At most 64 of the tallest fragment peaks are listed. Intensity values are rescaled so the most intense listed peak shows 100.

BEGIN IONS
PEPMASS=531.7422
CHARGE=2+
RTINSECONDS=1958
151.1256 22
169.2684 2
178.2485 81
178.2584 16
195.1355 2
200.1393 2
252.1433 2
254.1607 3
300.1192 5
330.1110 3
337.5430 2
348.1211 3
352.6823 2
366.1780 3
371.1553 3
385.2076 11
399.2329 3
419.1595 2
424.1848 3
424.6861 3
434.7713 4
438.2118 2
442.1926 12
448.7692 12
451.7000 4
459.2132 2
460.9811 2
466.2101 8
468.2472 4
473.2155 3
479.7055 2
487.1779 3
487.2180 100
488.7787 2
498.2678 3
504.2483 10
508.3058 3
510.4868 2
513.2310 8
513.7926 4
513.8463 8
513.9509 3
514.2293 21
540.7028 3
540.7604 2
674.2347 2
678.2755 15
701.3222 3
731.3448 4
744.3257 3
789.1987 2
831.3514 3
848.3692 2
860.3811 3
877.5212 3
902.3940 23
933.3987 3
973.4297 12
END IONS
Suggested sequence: ALAEM(ox)PDSAAA
Posterior probability: 99%
Modifications: oxidation on M5 | Molecular formula: C43H71N11O18S | Theoretical neutral mass: 1061.4699 Da | Precursor mass error: -0.1 ppm | Explained intensity: 27% | Cleavages seen: 5 of 10 | Neutral mass: 1061.470 Da
Explained peaks:
902.3940  b9
514.2293  b5-H2O
678.2755  y7
973.4297  b10
442.1926  int(PDSAA)
385.2076  b4
513.2310  y6-H2O
300.1192  int(PDS)
468.2472  b5-CH4SO
330.1110  int(AEM(ox)-H2O)
744.3257  b7
348.1211  int(AEM(ox))
371.1553  int(PDSA)
831.3514  b8

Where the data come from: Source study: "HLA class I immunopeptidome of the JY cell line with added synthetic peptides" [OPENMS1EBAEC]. The sample derives from Homo sapiens. Conditions of this sample: strain: JY cell line. The peptides went into the measurement without being digested by a protease. These are CID spectra.